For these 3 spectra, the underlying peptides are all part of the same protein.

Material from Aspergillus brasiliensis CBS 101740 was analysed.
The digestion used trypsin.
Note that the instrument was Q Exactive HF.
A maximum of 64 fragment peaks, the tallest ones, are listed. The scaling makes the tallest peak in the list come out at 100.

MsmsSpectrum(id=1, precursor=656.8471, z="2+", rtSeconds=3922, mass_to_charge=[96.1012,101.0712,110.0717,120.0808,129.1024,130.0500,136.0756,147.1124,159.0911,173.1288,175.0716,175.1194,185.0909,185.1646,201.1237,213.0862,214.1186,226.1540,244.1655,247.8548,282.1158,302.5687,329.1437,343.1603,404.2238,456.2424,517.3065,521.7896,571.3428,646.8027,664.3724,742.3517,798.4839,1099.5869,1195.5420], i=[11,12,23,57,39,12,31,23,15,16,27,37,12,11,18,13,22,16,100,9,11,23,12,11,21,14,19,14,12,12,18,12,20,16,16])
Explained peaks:
m/z 147.1124: y1
m/z 244.1655: y2
m/z 571.3428: y5
m/z 798.4839: y7
m/z 1099.5869: y9
m/z 214.1186: b2
m/z 329.1437: b3
m/z 742.3517: b6
m/z 129.1024: y1-H2O
m/z 226.1540: y2-H2O
m/z 343.1603: int(NID)
m/z 456.2424: int(NIDL)
m/z 159.0911: immonium W
Sequences that fit:
1) VNDWNIDLVPK (0.99)

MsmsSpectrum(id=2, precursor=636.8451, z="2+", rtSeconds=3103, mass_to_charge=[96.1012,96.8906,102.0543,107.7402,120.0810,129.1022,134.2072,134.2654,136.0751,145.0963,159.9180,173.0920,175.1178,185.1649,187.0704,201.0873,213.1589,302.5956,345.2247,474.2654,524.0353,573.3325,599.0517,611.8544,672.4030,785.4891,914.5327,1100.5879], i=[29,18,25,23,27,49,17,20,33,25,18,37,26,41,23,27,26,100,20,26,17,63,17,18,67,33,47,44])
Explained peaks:
m/z 175.1178: y1
m/z 345.2247: y3
m/z 474.2654: y4
m/z 573.3325: y5
m/z 672.4030: y6
m/z 785.4891: y7
m/z 914.5327: y8
m/z 1100.5879: y10
m/z 173.0920: b2
m/z 145.0963: a2
m/z 185.1649: int(LV-CO)
m/z 187.0704: int(GE)
m/z 213.1589: int(LV)
m/z 102.0543: immonium E
Sequences that fit:
1) ATGEELVVEGLR (0.99)

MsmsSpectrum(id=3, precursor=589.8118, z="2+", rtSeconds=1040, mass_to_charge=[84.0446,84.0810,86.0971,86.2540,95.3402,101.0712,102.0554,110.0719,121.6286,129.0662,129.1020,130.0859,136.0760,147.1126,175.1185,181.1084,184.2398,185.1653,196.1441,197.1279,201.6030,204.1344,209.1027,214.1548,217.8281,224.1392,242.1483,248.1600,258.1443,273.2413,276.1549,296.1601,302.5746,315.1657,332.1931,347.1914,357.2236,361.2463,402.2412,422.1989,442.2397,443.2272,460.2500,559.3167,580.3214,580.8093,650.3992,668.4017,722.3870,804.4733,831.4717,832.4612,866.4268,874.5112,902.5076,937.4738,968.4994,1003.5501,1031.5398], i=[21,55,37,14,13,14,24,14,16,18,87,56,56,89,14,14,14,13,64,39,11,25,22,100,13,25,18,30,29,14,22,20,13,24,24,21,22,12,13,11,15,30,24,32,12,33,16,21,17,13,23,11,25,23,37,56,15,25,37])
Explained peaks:
m/z 147.1126: y1
m/z 204.1344: y2
m/z 332.1931: y3
m/z 460.2500: y4
m/z 559.3167: y5
m/z 722.3870: y6
m/z 866.4268: y8
m/z 937.4738: y9
m/z 242.1483: b2
m/z 129.1020: y1-H2O
m/z 130.0859: y1-NH3
m/z 315.1657: y3-NH3
m/z 442.2397: y4-H2O
m/z 443.2272: y4-NH3
m/z 224.1392: b2-H2O
m/z 296.1601: b3-NH3
m/z 101.0712: a1
m/z 214.1548: a2
m/z 580.8093: precursor-H2O^2+
m/z 129.0662: int(AG)
m/z 84.0446: immonium Q-NH3
m/z 84.0810: immonium K-NH3
m/z 86.0971: immonium L/I
m/z 136.0760: immonium Y
Sequences that fit:
1) QIAGSYVQQGK (0.99)
Probably mixed in: LSRPLTYAEK [z=2] - y2 276.1549, y3 347.1914, b3 357.2236, b7 831.4717, b8 902.5076

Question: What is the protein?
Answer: Rab GDP dissociation inhibitor (ASPBRDRAFT_115553, A0A1L9UXN8).

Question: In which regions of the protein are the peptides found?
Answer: VNDWNIDLVPK (74-84), QIAGSYVQQGK (109-119), ATGEELVVEGLR (449-460).

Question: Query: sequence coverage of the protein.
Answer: 7% coverage, from 34 of 468 residues.